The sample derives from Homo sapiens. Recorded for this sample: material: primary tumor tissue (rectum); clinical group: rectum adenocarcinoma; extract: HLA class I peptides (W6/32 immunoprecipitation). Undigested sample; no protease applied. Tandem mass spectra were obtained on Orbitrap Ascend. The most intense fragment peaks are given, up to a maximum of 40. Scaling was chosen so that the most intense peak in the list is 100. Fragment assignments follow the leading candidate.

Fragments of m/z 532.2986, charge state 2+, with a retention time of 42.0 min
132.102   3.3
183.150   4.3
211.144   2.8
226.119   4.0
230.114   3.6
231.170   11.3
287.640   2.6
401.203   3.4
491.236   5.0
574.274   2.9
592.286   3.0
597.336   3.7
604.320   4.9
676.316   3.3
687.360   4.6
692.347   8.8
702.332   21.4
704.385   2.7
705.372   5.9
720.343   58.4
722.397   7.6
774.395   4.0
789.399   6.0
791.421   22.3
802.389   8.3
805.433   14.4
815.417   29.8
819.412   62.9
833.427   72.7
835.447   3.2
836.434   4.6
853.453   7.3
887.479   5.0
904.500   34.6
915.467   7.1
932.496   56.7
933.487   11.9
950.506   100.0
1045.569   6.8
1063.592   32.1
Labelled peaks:
mz,ion
132.10,y1 +L
231.17,y2 +V
597.34,y5 +HTQ
853.45,y7 +QQ
950.51,y8 +P
211.14,b2 +IP
604.32,b5 +QQH
705.37,b6 +T
833.43,b7 +Q
932.50,b8 +V
835.45,y7-18
836.43,y7-17
933.49,y8-17
687.36,b6-18
815.42,b7-18
915.47,b8-17
183.15,a2
805.43,a7
904.50,a8
1063.59,prec
226.12,int PQ
230.11,int TQ
491.24,int PQQH
592.29,int PQQHT
720.34,int PQQHTQ
Likeliest peptide: IPQQHTQVL
Reliability: very high
Modified residues: none; Chemical formula: C47H78N14O14; Monoisotopic mass: 1062.5822 Da; Precursor error: +0.4 ppm; Matched intensity: 74%; Backbone bonds with an ion: 7 of 8; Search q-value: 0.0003; Order taken from the database: none